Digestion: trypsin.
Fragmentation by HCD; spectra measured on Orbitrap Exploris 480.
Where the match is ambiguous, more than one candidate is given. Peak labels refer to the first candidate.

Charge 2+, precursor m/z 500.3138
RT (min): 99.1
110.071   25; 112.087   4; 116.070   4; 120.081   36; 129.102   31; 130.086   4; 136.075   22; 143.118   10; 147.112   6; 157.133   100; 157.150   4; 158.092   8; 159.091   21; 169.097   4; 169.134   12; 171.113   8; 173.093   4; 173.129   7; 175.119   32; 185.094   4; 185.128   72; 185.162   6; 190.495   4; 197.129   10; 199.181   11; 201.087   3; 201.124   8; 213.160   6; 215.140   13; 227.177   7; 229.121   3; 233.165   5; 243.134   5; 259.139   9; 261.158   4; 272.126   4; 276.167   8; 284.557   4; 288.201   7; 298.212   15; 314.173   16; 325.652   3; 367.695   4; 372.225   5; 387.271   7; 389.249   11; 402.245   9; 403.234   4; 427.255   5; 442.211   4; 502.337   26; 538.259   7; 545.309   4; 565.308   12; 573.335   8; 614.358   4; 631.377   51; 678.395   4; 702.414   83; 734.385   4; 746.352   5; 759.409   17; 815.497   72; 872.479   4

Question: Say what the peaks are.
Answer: 175.119 y1+ | 276.167 y2+ | 389.249 y3+ | 502.337 y4+ | 631.377 y5+ | 702.414 y6+ | 815.497 y7+ | 185.128 b2+ | 298.212 b3+ | 158.092 y1-NH3+ | 259.139 y2-NH3+ | 372.225 y3-NH3+ | 157.133 a2+ | 173.093 internal AE-CO | 197.129 internal IT-H2O | 199.181 internal LL-CO | 201.087 internal AE | 215.140 internal IT | 227.177 internal LL | 243.134 internal EL | 314.173 internal LAE | 427.255 internal LLAE | 112.087 R-NH3 immonium

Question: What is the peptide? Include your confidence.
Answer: ALLAELITR
Reliability: 99%

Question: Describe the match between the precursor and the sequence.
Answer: Calculated m/z: 500.3135; error: +0.6 ppm.